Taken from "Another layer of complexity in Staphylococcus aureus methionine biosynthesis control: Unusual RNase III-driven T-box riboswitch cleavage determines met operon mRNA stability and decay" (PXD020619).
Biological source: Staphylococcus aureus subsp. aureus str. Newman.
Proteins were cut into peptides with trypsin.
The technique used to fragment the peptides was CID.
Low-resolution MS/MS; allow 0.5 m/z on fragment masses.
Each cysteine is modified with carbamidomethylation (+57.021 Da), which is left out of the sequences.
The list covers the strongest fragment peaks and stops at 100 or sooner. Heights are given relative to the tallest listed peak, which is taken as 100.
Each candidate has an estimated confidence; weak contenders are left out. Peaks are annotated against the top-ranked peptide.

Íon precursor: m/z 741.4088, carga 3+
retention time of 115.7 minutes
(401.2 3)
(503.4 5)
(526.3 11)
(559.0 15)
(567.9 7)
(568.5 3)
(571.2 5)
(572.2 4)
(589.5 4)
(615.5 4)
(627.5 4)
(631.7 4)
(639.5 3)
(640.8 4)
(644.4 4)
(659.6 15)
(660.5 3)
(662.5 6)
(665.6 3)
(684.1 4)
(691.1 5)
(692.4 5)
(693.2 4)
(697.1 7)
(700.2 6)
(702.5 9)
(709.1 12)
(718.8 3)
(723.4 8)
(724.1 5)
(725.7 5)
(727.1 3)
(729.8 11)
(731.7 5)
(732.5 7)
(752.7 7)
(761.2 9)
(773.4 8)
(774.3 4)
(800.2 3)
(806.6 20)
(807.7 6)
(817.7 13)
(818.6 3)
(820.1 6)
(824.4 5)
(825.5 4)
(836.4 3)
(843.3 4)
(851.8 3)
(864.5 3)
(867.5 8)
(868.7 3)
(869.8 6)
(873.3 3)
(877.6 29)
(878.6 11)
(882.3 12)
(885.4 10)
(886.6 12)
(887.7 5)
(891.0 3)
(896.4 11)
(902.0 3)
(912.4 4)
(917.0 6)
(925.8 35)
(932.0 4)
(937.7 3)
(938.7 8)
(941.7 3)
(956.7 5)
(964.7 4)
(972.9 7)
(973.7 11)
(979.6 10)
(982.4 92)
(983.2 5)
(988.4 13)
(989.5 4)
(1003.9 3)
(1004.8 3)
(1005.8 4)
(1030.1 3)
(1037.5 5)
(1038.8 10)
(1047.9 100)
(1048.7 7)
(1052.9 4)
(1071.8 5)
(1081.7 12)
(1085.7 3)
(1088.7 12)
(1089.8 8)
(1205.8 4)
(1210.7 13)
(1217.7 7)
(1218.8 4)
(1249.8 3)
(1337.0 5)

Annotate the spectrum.
y6 = 659.6; y7 = 806.6; y8 = 877.6; y9 = 1005.8; y10^2+ = 567.9; y11 = 1249.8; y14^2+ = 761.2; y15^2+ = 817.7; y17^2+ = 925.8; y18^2+ = 982.4; y19^2+ = 1047.9; b5 = 589.5; b6 = 702.5; b8 = 886.6; b9 = 973.7; b10 = 1088.7; b11 = 1217.7; b13^2+ = 709.1; b17^2+ = 938.7; b18^2+ = 988.4; y10-18^2+ = 559.0; b7 or b14-18^2+ = 773.4; y16^2+ or b16^2+ = 882.3; b19^2+ or y19-18^2+ = 1038.8; y6 M+1 = 660.5; y7 M+1 = 807.7; y8 M+1 = 878.6; b8 M+1 = 887.7; b10 M+1 = 1089.8; b11 M+1 = 1218.8

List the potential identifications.
- KMLSEIAISDEKAFAQLVTK [very high]

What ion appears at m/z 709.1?
Peak m/z 709.1 -> b13^2+: the first 13 residues (KMLSEIAISDEKA), charge 2+.

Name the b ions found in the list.
b5, b6, b8, b9, b10, b11, b13, b17 and b18.